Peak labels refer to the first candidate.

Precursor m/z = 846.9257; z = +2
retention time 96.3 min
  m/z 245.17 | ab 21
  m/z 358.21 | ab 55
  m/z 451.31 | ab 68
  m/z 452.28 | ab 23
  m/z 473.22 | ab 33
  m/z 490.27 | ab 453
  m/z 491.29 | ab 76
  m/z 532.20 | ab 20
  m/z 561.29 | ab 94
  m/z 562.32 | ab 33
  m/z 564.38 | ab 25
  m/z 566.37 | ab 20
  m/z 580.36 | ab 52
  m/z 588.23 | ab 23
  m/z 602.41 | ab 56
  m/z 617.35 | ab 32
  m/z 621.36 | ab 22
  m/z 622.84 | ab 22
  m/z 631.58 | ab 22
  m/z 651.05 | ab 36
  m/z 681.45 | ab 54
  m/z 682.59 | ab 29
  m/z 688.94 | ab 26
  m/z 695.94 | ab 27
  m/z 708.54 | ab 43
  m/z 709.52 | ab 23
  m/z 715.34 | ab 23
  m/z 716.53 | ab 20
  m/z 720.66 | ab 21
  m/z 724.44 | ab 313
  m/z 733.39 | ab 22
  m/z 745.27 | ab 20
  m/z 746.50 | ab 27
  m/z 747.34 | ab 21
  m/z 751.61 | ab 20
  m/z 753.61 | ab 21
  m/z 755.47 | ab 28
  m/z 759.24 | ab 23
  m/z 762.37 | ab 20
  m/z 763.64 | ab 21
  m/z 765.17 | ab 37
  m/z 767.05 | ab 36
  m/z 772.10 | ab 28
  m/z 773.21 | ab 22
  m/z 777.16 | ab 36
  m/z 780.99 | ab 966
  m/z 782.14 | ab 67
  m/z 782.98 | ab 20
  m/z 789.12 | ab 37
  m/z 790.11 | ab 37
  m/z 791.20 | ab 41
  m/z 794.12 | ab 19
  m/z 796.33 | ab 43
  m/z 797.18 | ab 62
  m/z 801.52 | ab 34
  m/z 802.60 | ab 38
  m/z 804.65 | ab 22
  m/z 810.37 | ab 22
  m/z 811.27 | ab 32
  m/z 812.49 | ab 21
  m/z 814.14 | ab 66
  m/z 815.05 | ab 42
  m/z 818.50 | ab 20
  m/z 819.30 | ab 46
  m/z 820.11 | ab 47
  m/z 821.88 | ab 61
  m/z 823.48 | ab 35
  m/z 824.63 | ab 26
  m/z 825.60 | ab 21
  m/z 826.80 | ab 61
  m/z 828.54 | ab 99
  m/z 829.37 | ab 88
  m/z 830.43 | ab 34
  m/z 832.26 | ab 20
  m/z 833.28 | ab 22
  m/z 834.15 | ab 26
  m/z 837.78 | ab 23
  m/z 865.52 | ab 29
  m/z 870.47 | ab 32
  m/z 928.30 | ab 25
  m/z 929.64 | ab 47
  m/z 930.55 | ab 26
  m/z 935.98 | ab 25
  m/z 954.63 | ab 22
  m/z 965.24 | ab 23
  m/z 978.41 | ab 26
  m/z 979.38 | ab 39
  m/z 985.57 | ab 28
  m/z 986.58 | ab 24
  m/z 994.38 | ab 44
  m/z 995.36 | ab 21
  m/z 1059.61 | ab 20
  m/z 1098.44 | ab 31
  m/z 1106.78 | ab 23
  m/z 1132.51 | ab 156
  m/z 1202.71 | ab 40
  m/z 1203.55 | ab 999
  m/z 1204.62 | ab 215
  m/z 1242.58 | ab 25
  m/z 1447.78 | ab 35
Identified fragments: y4 at 490.27 | y5 at 561.29 | b5 at 870.47 | b6 at 985.57 | b7 at 1132.51 | b8 at 1203.55 | b10 at 1447.78 | a3 at 564.38 | y5 isotope at 562.32 | b8 isotope at 1204.62
Rank 1: (tmtpro)-SVTDYDFAPFLN
P(correct): 0.99
Modified residues: a TMTpro tag on the N-terminus
Molecular formula: C73[13C]7H114N14[15N]2O24
Precursor mass error: +0.1 ppm
Explained intensity: 33%
Bonds covered: 5 of 11
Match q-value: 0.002
From protein: Unconventional myosin-VI (MYO6, Q9UM54)
Residues: 1142-1153
Organism: Homo sapiens
Order not fixed by the main ion series: S1-Y5, P9-F10, L11-N12

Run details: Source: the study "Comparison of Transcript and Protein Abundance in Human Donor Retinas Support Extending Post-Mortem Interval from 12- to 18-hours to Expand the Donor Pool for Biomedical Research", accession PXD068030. The biological material was derived from Homo sapiens. The study tested whether extending the post-mortem interval from 12 to 18 hours changes transcript and protein abundance in human donor retinas. Paired eyes from 7 donors were used: the right eye retina was preserved at 12 hours and the left eye at 18 hours. Proteins were measured by TMTpro 16-plex quantitative proteomics, with all samples in one multiplex split into high-pH fractions. Recorded for this sample: material: retina (macular punch inferior to fovea); mixed in multiplex: post-mortem interval 12 h and 18 h, 7 donors; fraction: high pH fraction 26% acetonitrile. Protein cleavage by trypsin. Note that the data were acquired on Orbitrap Eclipse with CID fragmentation. Fragment tolerance: 0.5 m/z.